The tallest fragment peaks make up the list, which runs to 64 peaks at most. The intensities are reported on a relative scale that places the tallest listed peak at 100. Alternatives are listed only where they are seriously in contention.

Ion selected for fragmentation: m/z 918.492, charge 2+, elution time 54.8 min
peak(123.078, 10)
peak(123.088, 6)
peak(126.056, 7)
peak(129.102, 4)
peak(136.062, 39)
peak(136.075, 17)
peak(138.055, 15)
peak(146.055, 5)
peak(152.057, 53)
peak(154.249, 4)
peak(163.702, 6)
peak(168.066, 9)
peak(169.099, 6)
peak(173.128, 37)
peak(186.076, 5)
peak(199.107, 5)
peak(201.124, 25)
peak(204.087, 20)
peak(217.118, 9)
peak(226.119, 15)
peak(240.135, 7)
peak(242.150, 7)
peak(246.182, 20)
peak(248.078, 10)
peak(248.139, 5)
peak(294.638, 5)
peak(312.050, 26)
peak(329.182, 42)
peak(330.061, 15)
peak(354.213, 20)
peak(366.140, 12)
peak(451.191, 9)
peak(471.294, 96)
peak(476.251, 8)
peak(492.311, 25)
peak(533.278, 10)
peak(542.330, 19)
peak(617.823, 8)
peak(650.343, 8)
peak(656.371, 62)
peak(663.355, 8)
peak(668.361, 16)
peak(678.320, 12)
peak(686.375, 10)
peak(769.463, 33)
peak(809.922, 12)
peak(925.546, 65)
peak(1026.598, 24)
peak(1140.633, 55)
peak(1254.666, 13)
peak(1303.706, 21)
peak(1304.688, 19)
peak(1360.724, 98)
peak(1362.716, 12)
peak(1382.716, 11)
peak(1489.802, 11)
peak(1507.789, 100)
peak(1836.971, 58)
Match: SLQFGYNTGVINAPQKV
Confidence: 0.99
Alternatives: none close
Cleavages seen: 12 of 16
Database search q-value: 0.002
Source protein: Solute carrier family 2, facilitated glucose transporter member 1 (SLC2A1, P11166)
Protein positions: 23-39
Taxon: Homo sapiens
Order not shown by the fragments: S1-L2, G9-V10, P14-Q15, K16-V17
Fragment annotation: 136.075 is imm. Y; 169.099 is internal AP; 173.128 is a(2)+; 201.124 is b(2)+; 226.119 is internal PQ; 242.150 is internal LQ; 246.182 is y(2)+; 329.182 is b(3)+; 354.213 is internal PQK; 471.294 is y(4)+; 476.251 is b(4)+; 533.278 is b(5)+; 542.330 is y(5)+; 656.371 is y(6)+; 678.320 is b(6)-H2O+; 769.463 is y(7)+; 809.922 is y(15)-NH3++; 925.546 is y(9)+; 1026.598 is y(10)+; 1140.633 is y(11)+; 1303.706 is y(12)+; 1360.724 is y(13)+; 1489.802 is y(14)-H2O+; 1507.789 is y(14)+

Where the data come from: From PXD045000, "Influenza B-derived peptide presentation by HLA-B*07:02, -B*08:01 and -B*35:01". The origin of the sample is Homo sapiens. Experimental condition: strain: C1R.B*35:01; material: B-lymphoblastoid cells; genotype: transfected with HLA-B*35:01; treatment: uninfected; extract: HLA class I peptides immunopurified with W6/32 antibody; fraction: pool 2. Sample preparation did not include digestion with a protease. Instrument used: Q Exactive.